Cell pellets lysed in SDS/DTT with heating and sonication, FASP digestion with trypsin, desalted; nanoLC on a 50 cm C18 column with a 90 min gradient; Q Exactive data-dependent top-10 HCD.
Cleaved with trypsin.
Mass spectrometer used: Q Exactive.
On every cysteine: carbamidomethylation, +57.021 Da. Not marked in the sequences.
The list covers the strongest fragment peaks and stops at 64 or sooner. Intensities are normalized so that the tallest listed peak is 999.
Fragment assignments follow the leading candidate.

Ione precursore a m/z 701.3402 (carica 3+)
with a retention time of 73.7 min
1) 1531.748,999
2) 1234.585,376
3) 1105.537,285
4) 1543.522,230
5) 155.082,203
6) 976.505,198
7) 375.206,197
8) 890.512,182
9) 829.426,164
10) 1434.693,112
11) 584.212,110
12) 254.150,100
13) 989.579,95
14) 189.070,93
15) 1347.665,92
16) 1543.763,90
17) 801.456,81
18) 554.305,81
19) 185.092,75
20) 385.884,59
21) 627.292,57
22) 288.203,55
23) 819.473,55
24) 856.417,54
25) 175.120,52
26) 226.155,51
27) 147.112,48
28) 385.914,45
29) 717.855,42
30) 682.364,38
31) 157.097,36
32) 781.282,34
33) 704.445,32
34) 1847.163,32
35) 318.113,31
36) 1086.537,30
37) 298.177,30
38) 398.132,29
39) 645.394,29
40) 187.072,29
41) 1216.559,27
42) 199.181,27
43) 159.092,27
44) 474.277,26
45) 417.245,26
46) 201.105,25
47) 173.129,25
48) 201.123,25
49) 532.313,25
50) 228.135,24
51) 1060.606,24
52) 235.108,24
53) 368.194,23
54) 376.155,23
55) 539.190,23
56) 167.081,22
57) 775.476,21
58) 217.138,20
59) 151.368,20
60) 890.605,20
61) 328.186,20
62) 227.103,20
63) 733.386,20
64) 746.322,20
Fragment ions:
155.082  int. PG
157.097  int. GV
167.081  int. PS-H2O
173.129  int. SI-CO
175.120  y1
185.092  int. PS
187.072  int. GE
189.070  b2
201.123  int. SI
227.103  int. EP
254.150  int. PGV
288.203  y2
298.177  int. PSI
318.113  b3
417.245  y3
554.305  y4
682.364  y5
717.855  y11(2+)
829.426  y6
976.505  y7
1105.537  y8
1216.559  y9-H2O
1234.585  y9
1347.665  y10
1434.693  y11
1531.748  y12
Sequence: MGEPGVPSIEEFFQHELR, 0.99
Theoretical neutral mass: 2100.9939 Da; Precursor mass error: +2.3 ppm; From protein: Aminopeptidase P family protein (FUT82_13130, A0A0B7GR24); Residues: 88-105; Order taken from the database: M1-G2, P4-V6